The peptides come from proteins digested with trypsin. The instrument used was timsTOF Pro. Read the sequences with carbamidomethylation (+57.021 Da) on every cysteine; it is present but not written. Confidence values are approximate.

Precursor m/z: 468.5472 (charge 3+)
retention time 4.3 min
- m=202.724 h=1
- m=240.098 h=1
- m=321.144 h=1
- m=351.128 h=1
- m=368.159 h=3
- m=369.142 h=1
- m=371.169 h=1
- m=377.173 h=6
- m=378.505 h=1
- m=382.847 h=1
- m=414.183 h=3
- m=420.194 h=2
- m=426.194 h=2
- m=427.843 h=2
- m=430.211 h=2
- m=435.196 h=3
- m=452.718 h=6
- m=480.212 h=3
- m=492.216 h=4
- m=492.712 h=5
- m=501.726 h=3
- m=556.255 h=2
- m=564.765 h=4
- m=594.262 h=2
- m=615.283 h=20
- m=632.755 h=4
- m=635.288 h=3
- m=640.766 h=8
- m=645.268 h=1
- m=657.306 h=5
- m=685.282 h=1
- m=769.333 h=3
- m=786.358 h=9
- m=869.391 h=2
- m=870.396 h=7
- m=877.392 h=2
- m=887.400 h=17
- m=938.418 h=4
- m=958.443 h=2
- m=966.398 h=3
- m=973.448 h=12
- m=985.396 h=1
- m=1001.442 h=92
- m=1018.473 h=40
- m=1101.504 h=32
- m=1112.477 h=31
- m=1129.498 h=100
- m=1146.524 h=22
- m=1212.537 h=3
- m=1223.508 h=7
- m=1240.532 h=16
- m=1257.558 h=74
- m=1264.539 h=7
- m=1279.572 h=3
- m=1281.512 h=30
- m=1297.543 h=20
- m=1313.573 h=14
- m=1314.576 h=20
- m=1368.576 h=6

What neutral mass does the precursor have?
Neutral mass = 3 × (m/z − 1.00728) = 1402.620 Da.

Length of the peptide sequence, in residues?
It contains 12 residues.

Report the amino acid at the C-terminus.
A, alanine.

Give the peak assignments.
mz,ion
657.306,b5
786.358,b6 +E
887.400,b7 +T
1001.442,b8 +N
1129.498,b9 +Q
1257.558,b10 +Q
1314.576,b11 +G
869.391,b7-H2O
435.196,b7-H2O(2+)
492.216,b8-H2O(2+)
492.712,b8-NH3(2+)
1112.477,b9-NH3
1240.532,b10-NH3
1297.543,b11-NH3
973.448,a8
1101.504,a9
371.169,internal NQQ

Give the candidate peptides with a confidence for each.
RRDNDETNQQGA (high, 90%)

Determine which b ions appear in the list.
b5, b6, b7, b8, b9, b10 and b11.

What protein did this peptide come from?
Ubiquitin carboxyl-terminal hydrolase 39 (Usp39, Q3TIX9), residues 553 to 564.

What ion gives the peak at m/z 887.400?
Ion: b7. m/z: 887.400. Corresponds to the first 7 residues (RRDNDET), charge 1+.

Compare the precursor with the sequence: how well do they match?
m/z (calc) = 468.5468; error = +0.9 ppm.